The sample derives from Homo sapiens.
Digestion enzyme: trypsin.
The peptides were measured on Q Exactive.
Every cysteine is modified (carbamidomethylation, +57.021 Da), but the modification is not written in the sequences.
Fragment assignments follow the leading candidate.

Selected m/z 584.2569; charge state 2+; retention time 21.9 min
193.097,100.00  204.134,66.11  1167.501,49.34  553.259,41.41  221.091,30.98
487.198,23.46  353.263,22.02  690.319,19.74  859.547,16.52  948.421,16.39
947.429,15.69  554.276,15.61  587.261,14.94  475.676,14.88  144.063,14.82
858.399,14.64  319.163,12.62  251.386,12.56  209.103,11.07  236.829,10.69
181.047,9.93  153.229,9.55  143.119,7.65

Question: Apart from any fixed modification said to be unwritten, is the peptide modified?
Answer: Modifications to report: none.

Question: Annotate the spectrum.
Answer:
193.097 a2
204.134 y2
1167.501 precursor
553.259 y5
221.091 b2
690.319 y6
947.429 y8
319.163 y3
209.103 int. HA

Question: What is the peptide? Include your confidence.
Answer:
  GYEQHAYDGK [confident]